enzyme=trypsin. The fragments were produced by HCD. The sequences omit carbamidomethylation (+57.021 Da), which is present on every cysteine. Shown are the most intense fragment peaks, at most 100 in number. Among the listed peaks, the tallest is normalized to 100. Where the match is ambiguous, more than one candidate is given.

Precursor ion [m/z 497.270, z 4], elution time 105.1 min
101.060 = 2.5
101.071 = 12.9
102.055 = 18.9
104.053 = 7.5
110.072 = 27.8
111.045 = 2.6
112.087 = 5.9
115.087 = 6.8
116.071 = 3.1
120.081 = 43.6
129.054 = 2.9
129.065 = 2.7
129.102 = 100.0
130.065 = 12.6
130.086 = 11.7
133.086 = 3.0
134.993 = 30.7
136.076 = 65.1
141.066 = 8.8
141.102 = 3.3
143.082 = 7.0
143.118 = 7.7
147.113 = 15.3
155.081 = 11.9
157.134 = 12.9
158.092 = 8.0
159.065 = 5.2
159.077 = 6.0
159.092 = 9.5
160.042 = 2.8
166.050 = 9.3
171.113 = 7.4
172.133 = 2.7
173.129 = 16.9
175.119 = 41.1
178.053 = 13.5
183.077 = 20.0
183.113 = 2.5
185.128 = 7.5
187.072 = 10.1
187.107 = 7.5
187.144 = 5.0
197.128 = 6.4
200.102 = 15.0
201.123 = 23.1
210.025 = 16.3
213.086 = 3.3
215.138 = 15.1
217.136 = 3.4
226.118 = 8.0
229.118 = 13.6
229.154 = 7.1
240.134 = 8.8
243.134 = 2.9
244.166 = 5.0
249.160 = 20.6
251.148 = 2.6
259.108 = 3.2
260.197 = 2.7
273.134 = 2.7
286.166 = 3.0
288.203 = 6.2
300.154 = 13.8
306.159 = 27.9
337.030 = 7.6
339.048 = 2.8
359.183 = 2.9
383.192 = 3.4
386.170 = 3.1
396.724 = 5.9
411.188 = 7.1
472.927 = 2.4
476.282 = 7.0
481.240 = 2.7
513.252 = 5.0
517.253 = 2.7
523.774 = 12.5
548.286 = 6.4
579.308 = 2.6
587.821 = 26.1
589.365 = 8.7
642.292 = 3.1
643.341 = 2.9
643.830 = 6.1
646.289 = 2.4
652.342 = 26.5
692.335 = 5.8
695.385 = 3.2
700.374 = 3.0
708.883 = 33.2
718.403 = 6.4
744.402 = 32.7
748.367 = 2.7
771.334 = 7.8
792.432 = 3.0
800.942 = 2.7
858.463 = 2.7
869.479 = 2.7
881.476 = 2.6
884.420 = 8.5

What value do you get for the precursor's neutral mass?
Neutral mass = 4 × (m/z − 1.00728) = 1985.051 Da.

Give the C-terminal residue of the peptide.
The residue is arginine (R).

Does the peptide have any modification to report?
Nope.

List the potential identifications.
AQADLALEKAARAELEMR
Confidence in the match: good, 90%
Also possible: n/a

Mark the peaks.
- 101.07: Q immonium
- 102.06: E immonium
- 104.05: M immonium
- 112.09: R-NH3 immonium
- 158.09: y1-NH3+
- 175.12: y1+
- 183.08: b2-NH3+
- 200.10: b2+
- 300.15: internal ADL
- 306.16: y2+
- 386.17: b4+
- 472.93: y12+++
- 481.24: b5-H2O+
- 523.77: y9++
- 548.29: y4+
- 579.31: y10-NH3++
- 587.82: y10++
- 643.34: y11-H2O++
- 643.83: y11-NH3++
- 652.34: y11++
- 700.37: y12-NH3++
- 708.88: y12++
- 744.40: y13++
- 748.37: y6+
- 792.43: y14-NH3++
- 800.94: y14++
- 858.46: y15++

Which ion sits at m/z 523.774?
m/z 523.774: y9++, the last 9 residues (AARAELEMR), charge 2+.

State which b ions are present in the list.
b2 and b4.

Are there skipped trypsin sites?
Yes, 2: after K9 and R12.

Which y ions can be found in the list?
y1, y2, y4, y6, y9, y10, y11, y12, y13, y14 and y15.